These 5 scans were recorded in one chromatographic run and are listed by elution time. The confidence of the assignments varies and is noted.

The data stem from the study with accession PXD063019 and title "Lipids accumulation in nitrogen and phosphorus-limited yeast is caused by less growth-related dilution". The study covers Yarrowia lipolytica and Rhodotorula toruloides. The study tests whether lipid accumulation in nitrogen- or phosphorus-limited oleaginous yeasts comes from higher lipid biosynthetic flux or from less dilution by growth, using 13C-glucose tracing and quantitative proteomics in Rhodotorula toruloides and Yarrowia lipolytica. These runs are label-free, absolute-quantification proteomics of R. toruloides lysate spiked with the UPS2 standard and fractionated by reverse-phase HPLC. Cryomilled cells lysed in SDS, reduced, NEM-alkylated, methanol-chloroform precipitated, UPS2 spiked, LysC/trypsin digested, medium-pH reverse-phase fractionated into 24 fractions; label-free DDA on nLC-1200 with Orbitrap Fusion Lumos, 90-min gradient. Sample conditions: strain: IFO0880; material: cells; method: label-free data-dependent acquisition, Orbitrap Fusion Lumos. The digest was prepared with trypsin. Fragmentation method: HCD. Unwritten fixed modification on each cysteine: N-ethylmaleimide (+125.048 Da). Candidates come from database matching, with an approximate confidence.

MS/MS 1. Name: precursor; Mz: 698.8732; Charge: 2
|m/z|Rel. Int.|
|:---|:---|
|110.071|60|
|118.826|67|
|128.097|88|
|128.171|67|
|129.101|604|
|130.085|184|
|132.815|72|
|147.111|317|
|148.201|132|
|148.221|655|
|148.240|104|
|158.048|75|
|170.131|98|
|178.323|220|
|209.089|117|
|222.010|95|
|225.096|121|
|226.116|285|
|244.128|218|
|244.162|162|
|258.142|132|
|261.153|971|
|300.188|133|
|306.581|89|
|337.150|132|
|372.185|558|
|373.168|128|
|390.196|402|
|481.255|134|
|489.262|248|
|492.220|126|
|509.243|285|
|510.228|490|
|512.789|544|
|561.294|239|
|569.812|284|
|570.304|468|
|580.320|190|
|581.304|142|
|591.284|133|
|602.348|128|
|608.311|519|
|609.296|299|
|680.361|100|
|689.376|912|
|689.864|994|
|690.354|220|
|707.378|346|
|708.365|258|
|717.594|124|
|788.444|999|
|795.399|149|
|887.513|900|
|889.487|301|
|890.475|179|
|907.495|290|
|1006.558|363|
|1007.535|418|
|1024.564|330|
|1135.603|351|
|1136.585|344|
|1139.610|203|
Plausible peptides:
1) SGLN(deam)HVVSLVENK, 99%
Fragment ions: {"788.444": "y7", "689.864": "prec-H2O++", "261.153": "y2", "689.376": "y6", "887.513": "y8", "129.101": "y1-H2O", "372.185": "y3-H2O", "512.789": "y9++", "510.228": "b5", "570.304": "y10++", "1007.535": "b10", "390.196": "y3", "1006.558": "y9-H2O", "1136.585": "b11", "1024.564": "y9", "147.111": "y1", "609.296": "b6", "708.365": "b7", "489.262": "y4", "561.294": "y10-H2O++", "690.354": "prec-NH3++", "244.128": "y2-NH3", "1139.610": "y10", "130.085": "y1-NH3", "890.475": "b9-H2O", "795.399": "b8", "300.188": "internal VSL", "591.284": "b6-H2O", "258.142": "b3", "373.168": "b4", "602.348": "y5", "492.220": "b5-H2O", "110.071": "Imm-H"}

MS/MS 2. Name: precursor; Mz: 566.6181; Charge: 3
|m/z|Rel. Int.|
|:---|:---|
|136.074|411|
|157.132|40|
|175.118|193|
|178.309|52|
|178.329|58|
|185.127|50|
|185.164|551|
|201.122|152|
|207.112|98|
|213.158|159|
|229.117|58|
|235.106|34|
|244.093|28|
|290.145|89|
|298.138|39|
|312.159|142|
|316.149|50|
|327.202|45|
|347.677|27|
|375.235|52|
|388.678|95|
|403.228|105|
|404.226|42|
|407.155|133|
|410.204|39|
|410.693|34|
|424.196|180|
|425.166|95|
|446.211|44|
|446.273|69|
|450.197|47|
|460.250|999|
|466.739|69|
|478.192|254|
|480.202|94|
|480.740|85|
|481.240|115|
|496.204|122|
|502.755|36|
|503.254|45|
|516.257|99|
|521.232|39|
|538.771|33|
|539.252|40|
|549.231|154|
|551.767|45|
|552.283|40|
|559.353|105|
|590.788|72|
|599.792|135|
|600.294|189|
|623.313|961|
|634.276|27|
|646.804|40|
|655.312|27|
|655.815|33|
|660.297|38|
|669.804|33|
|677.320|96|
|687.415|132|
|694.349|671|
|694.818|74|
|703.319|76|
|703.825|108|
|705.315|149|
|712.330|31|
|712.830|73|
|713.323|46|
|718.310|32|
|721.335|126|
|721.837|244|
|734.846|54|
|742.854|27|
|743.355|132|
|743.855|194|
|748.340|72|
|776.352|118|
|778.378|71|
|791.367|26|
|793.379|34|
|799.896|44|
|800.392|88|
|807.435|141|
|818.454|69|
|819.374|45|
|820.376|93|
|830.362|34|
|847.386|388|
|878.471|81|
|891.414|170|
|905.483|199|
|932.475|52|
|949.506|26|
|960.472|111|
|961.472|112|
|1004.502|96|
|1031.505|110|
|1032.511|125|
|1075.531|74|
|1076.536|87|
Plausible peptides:
1) VINEPTAAALAYGLDR + an aluminium ion in place of three protons (+23.958 Da) (site open), 90%
Fragment ions: {"460.250": "y4", "623.313": "y5", "694.349": "y6", "185.164": "a2", "136.074": "Imm-Y", "743.855": "y14++ isotope", "175.118": "y1", "891.414": "b9", "213.158": "b2", "201.122": "internal LD-CO", "312.159": "y5++", "807.435": "y7", "743.355": "y14++", "403.228": "y3", "207.112": "internal AY-CO", "1004.502": "b10", "677.320": "y6-NH3", "480.202": "b4", "820.376": "b8", "290.145": "y2", "1076.536": "b11 isotope", "878.471": "y8", "1075.531": "b11", "466.739": "y9-NH3++", "229.117": "internal LD", "932.475": "y9-NH3", "185.127": "internal AL", "327.202": "b3", "799.896": "y15++", "404.226": "y7++", "157.132": "internal AL-CO", "660.297": "b6-H2O", "235.106": "internal AY", "347.677": "y6++", "791.367": "y15-NH3++", "949.506": "y9"}

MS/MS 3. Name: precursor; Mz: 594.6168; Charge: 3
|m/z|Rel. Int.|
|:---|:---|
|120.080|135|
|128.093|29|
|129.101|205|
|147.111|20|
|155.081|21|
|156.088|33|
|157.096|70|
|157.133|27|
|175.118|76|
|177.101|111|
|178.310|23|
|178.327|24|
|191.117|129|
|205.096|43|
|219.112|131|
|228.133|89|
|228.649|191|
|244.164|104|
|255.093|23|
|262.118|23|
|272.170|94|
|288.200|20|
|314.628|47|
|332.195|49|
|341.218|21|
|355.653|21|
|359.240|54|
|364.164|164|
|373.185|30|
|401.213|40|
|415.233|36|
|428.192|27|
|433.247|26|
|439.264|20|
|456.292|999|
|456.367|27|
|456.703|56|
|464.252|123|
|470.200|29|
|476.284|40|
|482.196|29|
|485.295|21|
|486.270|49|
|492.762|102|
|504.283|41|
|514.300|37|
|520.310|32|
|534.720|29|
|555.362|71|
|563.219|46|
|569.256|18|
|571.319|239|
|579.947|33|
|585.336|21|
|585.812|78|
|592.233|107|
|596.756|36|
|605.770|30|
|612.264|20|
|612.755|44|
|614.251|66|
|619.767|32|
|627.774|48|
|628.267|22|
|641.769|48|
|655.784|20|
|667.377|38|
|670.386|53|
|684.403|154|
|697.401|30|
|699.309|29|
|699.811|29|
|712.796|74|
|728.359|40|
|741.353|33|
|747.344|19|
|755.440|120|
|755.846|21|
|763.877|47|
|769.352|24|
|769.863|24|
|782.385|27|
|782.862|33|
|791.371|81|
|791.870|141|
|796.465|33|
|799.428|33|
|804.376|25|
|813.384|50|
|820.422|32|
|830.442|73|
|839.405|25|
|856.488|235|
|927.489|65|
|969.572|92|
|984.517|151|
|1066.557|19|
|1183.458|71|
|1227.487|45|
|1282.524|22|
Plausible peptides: unknown

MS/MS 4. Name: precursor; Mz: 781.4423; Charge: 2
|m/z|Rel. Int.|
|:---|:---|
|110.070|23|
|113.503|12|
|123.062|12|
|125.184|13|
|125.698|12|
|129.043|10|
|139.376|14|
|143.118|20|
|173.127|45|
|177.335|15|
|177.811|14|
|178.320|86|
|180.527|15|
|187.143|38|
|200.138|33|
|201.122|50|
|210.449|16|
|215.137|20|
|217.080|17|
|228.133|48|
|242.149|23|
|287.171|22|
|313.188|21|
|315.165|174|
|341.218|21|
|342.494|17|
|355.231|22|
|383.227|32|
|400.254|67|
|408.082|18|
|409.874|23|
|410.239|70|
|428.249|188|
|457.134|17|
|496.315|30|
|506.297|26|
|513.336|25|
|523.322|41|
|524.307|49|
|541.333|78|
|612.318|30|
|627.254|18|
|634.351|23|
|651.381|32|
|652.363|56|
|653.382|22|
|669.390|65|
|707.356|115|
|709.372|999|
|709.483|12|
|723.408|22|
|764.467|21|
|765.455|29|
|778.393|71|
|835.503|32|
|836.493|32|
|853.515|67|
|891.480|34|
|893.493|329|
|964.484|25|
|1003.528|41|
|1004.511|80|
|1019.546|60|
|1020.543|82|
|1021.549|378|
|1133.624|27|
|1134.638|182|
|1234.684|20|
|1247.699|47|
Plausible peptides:
1) SLNLLQLAPGGH(ox)LGR, 60%
2) SLNLLQLAP(ox)GGHLGR, 5%
Fragment ions under the best match: {"709.372": "y7", "1021.549": "y10", "893.493": "y9", "428.249": "b4", "1134.638": "y11", "315.165": "b3", "541.333": "b5", "410.239": "b4-H2O", "400.254": "a4", "853.515": "b8", "669.390": "b6", "652.363": "b6-NH3", "201.122": "b2", "524.307": "b5-NH3", "228.133": "internal LN", "173.127": "a2", "523.322": "b5-H2O", "200.138": "internal LN-CO", "836.493": "b8-NH3", "651.381": "b6-H2O", "835.503": "b8-H2O", "612.318": "y6", "765.455": "b7-NH3", "513.336": "a5", "242.149": "internal LQ", "110.070": "Imm-H", "355.231": "internal LLQ", "287.171": "a3", "313.188": "internal QLA", "764.467": "b7-H2O", "341.218": "internal LNL"}

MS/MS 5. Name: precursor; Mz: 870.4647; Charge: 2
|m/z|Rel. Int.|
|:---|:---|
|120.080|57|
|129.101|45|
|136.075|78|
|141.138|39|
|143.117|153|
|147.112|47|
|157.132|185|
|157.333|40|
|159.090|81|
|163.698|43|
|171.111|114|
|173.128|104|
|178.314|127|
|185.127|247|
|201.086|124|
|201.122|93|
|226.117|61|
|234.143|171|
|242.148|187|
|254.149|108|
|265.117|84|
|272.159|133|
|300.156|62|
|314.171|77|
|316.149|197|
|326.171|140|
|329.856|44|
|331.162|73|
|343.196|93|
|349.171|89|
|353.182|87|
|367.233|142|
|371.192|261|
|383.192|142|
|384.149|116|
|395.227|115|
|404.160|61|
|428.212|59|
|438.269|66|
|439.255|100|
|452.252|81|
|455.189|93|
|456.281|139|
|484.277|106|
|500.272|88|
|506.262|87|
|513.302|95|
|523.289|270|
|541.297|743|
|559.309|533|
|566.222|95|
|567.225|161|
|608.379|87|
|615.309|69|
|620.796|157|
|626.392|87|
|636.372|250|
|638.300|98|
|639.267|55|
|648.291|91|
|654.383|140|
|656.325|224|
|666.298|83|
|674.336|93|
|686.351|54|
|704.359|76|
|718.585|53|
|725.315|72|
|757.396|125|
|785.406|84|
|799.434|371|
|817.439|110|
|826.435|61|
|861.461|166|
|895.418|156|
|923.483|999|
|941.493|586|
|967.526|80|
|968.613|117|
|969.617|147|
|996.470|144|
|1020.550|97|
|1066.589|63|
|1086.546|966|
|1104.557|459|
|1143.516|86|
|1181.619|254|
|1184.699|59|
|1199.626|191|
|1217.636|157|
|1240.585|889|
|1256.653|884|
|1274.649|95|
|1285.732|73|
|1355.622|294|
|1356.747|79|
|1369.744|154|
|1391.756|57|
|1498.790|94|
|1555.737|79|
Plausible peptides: no reliable match